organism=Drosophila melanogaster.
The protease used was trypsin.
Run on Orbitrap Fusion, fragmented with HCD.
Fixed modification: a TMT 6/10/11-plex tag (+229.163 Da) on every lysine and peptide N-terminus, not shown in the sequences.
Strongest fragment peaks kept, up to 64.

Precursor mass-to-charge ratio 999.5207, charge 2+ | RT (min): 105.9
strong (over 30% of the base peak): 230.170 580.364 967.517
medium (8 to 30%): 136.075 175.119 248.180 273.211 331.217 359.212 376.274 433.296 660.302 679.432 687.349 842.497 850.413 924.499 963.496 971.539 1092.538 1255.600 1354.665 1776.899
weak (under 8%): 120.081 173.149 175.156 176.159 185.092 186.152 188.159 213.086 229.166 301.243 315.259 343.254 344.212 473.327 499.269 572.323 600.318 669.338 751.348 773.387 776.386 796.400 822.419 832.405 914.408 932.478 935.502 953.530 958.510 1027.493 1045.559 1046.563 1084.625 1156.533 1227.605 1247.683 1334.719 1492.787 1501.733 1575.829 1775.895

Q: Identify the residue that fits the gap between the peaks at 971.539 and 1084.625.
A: Observed difference: 113.086. Matching residue: leucine or isoleucine (L/I). Residue mass: 113.084.

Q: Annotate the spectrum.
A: [(376.274, "y1"), (433.296, "y2"), (580.364, "y3"), (679.432, "y4"), (842.497, "y5"), (971.539, "y6"), (1084.625, "y7"), (1247.683, "y8"), (1334.719, "y9"), (1492.787, "y11"), (359.212, "b1"), (751.348, "b5"), (914.408, "b6"), (1027.493, "b7"), (1156.533, "b8"), (953.530, "y6-H2O"), (1575.829, "y12-CH4SO"), (499.269, "b3-CH4SO"), (600.318, "b4-CH4SO"), (687.349, "b5-CH4SO"), (850.413, "b6-CH4SO"), (963.496, "b7-CH4SO"), (1092.538, "b8-CH4SO"), (1255.600, "b9-CH4SO"), (1354.665, "b10-CH4SO"), (1501.733, "b11-CH4SO"), (331.217, "a1"), (967.517, "prec-CH4SO²⁺"), (120.081, "immonium F"), (136.075, "immonium Y"), (230.170, "cleaved tag")]

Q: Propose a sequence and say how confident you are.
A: EM(ox)GTSYIEYVFGK (almost certain)

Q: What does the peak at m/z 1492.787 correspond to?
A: The signal at m/z 1492.787 is annotated y11: the last 11 residues (GTSYIEYVFGK), charge 1+.

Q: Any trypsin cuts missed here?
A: Zero missed sites.